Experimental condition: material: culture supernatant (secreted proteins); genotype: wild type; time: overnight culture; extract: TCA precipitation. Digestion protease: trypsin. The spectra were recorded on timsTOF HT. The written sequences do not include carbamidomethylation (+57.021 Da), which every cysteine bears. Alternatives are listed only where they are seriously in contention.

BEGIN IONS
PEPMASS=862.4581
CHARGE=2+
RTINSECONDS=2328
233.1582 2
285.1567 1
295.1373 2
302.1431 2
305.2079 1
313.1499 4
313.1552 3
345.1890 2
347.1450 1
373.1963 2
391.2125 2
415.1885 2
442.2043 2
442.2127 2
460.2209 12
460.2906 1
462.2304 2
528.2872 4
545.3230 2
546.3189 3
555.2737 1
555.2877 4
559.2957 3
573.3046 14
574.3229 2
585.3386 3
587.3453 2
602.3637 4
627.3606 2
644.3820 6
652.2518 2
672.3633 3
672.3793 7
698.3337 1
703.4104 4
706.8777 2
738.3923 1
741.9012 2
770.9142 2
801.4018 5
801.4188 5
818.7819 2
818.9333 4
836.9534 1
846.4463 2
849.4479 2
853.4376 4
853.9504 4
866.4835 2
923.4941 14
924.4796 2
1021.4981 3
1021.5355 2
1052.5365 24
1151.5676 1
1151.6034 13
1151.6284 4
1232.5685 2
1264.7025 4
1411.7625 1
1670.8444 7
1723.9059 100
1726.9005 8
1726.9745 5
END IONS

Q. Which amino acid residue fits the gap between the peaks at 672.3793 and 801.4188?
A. The difference is 129.0395, which corresponds to glutamate (E), residue mass 129.0426.

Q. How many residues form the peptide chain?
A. Length: 16 residues.

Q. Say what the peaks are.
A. y_5 602.3637, y_6 +T 703.4104, y_7 +Y 866.4835, y_8 +G 923.4941, y_9 +E 1052.5365, y_10 +V 1151.6034, y_11 +L 1264.7025, y_12 +F 1411.7625, y_13++ +A 741.9012, y_15++ +PG 818.9333, b_4 313.1499, b_5 +F 460.2209, b_6 +L 573.3046, b_7 +V 672.3793, b_8 +E 801.4188, b_10 +GY 1021.4981, y_5-NH3 585.3386, y_7-NH3 849.4479, b_4-H2O 295.1373, b_5-H2O 442.2043, b_6-H2O 555.2877, a_4 285.1567, a_7 644.3820, prec-H2O++ 853.4376, prec-NH3++ 853.9504, prec 1723.9059

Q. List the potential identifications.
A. SPGAFLVEGYTAEVKR 0.99

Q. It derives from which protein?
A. Peptidase C1A papain C-terminal domain-containing protein (D1632_06025, A0A3M7LAY4), residues 271 to 286.

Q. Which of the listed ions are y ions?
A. y5, y6, y7, y8, y9, y10, y11, y12, y13 and y15.